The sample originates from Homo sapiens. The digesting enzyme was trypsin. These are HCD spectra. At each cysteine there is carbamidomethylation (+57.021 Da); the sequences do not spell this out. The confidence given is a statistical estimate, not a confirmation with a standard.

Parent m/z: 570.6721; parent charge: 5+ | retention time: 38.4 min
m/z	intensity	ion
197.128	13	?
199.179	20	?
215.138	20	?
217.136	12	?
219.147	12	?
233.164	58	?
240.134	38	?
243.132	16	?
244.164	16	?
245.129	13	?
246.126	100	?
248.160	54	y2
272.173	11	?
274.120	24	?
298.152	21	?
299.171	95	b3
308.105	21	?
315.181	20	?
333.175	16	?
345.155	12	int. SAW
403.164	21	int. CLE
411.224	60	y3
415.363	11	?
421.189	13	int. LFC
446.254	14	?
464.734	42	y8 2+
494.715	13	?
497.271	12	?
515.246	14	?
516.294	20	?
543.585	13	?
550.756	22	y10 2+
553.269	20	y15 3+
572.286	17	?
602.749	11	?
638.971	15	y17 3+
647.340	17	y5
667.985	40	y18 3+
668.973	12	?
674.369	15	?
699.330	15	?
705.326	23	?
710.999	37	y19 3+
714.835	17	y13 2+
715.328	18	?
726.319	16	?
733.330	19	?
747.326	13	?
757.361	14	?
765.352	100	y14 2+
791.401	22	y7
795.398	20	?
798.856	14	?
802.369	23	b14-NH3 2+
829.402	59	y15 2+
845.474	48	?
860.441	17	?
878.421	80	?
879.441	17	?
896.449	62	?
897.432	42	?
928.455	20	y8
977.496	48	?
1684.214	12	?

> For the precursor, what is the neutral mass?
2848.324 Da, calculated as (m/z − 1.00728) × 5.

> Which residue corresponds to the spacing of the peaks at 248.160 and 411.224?
The observed gap, 163.064, agrees with the residue mass of tyrosine (Y), 163.063.

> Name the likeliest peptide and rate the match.
#1 NALFCLESAWKTAQEGDHGSHVYTK | 99%

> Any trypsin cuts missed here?
1, on the C-terminal side of K11.